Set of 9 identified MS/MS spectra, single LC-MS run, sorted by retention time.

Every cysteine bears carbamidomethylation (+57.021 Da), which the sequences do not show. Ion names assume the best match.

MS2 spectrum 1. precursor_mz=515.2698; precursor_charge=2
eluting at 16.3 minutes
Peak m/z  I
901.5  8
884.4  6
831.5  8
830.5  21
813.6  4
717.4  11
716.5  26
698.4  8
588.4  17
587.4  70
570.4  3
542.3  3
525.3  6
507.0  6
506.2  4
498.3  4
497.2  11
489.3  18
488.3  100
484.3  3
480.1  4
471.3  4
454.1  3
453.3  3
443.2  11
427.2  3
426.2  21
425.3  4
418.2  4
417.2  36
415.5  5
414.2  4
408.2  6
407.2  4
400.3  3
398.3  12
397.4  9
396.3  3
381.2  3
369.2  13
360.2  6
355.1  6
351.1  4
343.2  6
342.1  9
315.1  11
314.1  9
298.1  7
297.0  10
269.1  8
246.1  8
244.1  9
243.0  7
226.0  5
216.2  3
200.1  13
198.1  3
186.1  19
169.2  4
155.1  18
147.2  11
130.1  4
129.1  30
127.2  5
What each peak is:
ion	m/z
y5	488.3
y6	587.4
y4	417.2
b2	129.1
y7	716.5
b5-17	426.2
y8	830.5
y5+i	489.3
y6+i	588.4
b3	200.1
b5	443.2
y1	147.2
y7+i	717.4
b4-17	297.0
b4	314.1
y9	901.5
y7-18	698.4
y2	246.1
y8+i	831.5
y9-17	884.4
b6-17	525.3
y3	360.2
y4+i	418.2
b5-18	425.3
y5-17	471.3
y4-17	400.3
y6-17	570.4
b5-17+i	427.2
b6	542.3
Proposed peptide: GAANEVAGNVK
Reliability: 0.99
Bonds covered: 9 of 10; Order not shown by the fragments: G1-A2

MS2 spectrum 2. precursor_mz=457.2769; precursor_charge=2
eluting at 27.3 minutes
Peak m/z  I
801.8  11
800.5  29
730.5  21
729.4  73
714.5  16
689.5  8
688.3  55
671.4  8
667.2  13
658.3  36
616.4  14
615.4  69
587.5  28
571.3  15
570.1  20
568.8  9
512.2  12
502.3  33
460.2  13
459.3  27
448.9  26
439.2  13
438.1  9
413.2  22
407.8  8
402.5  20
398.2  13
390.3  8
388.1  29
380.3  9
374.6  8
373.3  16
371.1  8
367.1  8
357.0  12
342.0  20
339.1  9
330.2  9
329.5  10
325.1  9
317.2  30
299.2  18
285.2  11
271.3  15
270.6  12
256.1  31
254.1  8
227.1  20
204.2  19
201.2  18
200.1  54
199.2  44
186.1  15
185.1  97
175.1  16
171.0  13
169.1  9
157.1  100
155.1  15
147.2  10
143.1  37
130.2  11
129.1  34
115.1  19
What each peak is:
ion	m/z
a2	157.1
b2	185.1
y8	729.4
y7	658.3
y1-18	129.1
b3	256.1
y3	317.2
y9	800.5
y6	587.5
y5	459.3
y8+i	730.5
y2	204.2
a4 or y3-18	299.2
y1	147.2
y4-17	371.1
Proposed peptide: LAAAQAALGK
Reliability: 0.99
Bonds covered: 8 of 9; Order not shown by the fragments: none

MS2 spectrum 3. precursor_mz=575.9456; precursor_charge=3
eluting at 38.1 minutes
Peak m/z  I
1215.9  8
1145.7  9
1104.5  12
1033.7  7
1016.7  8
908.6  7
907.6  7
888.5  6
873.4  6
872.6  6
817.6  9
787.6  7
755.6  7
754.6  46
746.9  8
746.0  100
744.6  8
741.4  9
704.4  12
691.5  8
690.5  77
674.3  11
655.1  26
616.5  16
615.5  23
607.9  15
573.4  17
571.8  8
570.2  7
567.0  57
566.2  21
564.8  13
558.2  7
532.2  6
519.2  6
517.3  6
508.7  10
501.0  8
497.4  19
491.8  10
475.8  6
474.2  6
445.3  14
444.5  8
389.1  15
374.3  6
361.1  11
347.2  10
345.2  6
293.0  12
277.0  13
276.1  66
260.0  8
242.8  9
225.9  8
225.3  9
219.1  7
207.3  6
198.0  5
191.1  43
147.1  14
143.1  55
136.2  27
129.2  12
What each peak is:
ion	m/z
y12^2	690.5
y2	276.1
b10-18^2	567.0
y13^2	754.6
a2	191.1
imm. Y	136.2
y11^2	655.1
y10^2	573.4
y6	704.4
b3	347.2
y9^2	508.7
y7	817.6
y10	1145.7
y9	1016.7
prec-18^3	570.2
b2	219.1
y5-18	558.2
y8	888.5
y4	519.2
Proposed peptide: SMQAYEQALKGQDTR
Reliability: 0.99
Bonds covered: 10 of 14; Order not shown by the fragments: S1-M2, K10-G11, Q12-D13, T14-R15

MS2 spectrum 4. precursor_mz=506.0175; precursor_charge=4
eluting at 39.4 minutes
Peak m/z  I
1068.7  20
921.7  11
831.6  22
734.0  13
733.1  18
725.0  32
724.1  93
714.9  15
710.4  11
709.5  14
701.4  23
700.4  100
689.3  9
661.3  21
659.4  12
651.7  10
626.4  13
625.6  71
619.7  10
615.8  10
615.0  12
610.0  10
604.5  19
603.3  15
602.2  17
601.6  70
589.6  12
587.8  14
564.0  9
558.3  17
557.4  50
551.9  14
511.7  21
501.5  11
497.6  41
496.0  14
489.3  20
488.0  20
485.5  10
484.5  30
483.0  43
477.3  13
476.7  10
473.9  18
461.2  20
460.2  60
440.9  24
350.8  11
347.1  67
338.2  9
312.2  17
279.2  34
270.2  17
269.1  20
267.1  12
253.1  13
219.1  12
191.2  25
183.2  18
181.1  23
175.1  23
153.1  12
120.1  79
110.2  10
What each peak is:
ion	m/z
imm. F	120.1
y17^3	625.6
y16^3	601.6
y3	347.1
y4	460.2
y5	557.4
y5^2	279.2
a2	191.2
y1	175.1
b11^2	661.3
y4+i	461.2
b9	1068.7
b13^2	733.1
y5+i	558.3
y9^2	477.3
b2	219.1
prec-18^4	501.5
b12^2	689.3
Proposed peptide: FALRPQAHFHDGSPLTAR
Reliability: 0.99
Bonds covered: 9 of 17; Order not shown by the fragments: L3-F9, H10-D11, T16-A17

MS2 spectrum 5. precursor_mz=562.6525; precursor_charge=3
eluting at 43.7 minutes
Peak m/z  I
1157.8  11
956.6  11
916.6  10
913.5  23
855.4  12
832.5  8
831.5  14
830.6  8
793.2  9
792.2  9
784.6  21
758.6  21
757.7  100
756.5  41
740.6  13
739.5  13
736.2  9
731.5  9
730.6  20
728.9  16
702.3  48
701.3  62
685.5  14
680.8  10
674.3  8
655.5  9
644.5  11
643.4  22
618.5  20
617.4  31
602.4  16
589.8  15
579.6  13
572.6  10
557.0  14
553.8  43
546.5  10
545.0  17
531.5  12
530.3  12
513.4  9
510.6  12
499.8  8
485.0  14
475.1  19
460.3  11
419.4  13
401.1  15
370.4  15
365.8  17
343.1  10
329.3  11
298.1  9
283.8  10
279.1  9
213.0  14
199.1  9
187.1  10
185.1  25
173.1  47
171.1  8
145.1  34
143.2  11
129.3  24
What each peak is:
ion	m/z
y14^2	757.7
y13^2	701.3
b2	173.1
a2	145.1
y6	617.4
y12^2	643.4
y7	730.6
y7^2	365.8
b4	401.1
prec-18^3	557.0
y11^2	579.6
b9	956.6
y11	1157.8
y9	916.6
y7+i	731.5
Proposed peptide: TAIDKLQGEIGGDKLK
Reliability: 0.99
Bonds covered: 7 of 15; Order not shown by the fragments: T1-A2, L6-Q7, G8-E9, G11-K16

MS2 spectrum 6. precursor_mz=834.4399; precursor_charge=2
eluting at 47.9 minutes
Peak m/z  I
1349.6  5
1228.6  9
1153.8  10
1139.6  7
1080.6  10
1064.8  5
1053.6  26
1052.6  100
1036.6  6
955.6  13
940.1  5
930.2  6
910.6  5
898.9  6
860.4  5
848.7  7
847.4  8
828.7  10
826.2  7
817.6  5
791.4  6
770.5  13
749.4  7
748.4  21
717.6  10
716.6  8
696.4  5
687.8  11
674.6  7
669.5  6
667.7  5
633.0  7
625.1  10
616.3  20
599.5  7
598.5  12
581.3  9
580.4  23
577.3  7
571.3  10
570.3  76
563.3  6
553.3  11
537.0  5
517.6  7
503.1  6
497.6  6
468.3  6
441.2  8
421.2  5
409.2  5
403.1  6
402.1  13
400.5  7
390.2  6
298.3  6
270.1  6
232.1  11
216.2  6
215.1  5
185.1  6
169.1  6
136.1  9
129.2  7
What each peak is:
ion	m/z
y10	1052.6
y5	570.3
y10+i	1053.6
y14^2	748.4
b6	616.3
y9	955.6
y7	770.5
b4	402.1
y2	232.1
y5-17	553.3
b11-18	1080.6
y12-18^2	625.1
y11	1153.8
y5+i	571.3
y11^2	577.3
y6	669.5
b3-17	270.1
y2-17	215.1
b7-17	696.4
Proposed peptide: TANDLTPGQTVPLQGR
Reliability: 0.99
Bonds covered: 9 of 15; Order not shown by the fragments: T1-A2, N3-D4, G8-Q9, P12-Q14, G15-R16

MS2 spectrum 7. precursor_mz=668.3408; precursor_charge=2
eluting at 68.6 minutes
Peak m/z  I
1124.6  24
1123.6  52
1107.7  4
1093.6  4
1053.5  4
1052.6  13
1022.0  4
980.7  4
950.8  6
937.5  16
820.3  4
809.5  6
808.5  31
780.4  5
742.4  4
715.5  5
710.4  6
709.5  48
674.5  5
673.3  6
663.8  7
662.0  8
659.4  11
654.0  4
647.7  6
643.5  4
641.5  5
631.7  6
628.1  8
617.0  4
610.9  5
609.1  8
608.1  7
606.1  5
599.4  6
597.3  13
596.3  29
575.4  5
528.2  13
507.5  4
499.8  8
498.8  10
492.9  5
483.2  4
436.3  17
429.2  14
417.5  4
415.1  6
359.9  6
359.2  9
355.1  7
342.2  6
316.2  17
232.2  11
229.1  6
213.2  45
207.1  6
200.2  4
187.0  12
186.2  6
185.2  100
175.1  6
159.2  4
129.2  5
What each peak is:
ion	m/z
a2	185.2
y10	1123.6
y6	709.5
b2	213.2
y7	808.5
y5	596.3
y10+i	1124.6
y4	436.3
y8	937.5
y9	1052.6
y5+i	597.3
b5	528.2
y2	232.2
prec-18^2	659.4
y6+i	710.4
y7+i	809.5
y1	175.1
y9+i	1053.5
Proposed peptide: LVADEVICGFGR
Reliability: 0.99
Bonds covered: 9 of 11; Order not shown by the fragments: L1-V2, G9-F10

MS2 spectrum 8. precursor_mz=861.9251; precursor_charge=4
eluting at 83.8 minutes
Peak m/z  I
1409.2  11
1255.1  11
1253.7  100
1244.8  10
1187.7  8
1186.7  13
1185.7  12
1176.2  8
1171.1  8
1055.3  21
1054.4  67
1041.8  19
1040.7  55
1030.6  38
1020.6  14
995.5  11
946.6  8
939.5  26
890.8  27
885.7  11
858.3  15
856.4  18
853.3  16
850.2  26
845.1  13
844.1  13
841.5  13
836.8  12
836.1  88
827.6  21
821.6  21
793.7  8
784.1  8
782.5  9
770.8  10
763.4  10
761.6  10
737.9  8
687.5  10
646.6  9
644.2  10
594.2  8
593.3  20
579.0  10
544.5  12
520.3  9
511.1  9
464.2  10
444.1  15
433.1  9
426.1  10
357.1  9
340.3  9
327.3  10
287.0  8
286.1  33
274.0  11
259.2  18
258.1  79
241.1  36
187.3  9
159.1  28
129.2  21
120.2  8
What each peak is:
ion	m/z
y23^3	836.1
a2	258.1
y19^2	1040.7
y27^3	1030.6
b2	286.1
imm. W	159.1
y11^2	593.3
b4	444.1
y11	1185.7
y13^2	687.5
b4-18	426.1
b3	357.1
imm. F	120.2
y14^2	737.9
Proposed peptide: WVASWFYPEAKPMETFTSTPGAERAPNVKF
Reliability: 0.90
Bonds covered: 8 of 29; Order not shown by the fragments: W1-V2, W5-Y7, P8-K11, P12-F16, S18-T19, P20-F30

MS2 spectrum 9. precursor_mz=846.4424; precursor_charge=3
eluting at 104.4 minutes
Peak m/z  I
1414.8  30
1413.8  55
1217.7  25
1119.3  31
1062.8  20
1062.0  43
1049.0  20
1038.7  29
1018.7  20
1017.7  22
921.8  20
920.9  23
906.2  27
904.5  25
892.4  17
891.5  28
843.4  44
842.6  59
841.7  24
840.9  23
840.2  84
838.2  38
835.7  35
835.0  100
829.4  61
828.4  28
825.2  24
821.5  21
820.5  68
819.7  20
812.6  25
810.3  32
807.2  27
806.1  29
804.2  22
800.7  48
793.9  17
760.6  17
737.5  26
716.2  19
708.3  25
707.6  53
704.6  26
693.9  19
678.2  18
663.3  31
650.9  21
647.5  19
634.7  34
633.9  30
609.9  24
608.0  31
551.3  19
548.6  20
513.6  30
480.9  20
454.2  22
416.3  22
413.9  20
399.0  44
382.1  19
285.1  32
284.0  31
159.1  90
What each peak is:
ion	m/z
imm. W	159.1
y14	1413.8
y14^2	707.6
y15^2	800.7
y21^2	1062.0
y16^2	835.7
y22^2	1119.3
y14+i	1414.8
y12	1217.7
y18^2	920.9
b3 or y8^2	416.3
y10	1017.7
y6	647.5
y7	760.6
Proposed peptide: WNDPAIGIAWPVAEADAILSGKDK
Reliability: 0.99
Bonds covered: 10 of 23; Order not shown by the fragments: W1-N2, P4-I6, G7-I8, P11-V12, A13-E14, A15-A17, L19-K24

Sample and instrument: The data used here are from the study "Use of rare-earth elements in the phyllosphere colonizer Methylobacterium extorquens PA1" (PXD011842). The sample was taken from Methylorubrum extorquens PA1. Cells lysed in 8 M urea by sonication, reduced with TCEP, alkylated with iodoacetamide, trypsin-digested, C18-desalted; nanoLC on a 50 cm EASY-Spray C18 column, Orbitrap Fusion DDA top-speed with HCD and ion-trap MS2. Proteins were proteolysed with trypsin. Mass spectrometer Orbitrap Fusion, fragmentation HCD. Fragment masses are of low resolution, good to about 0.5 m/z.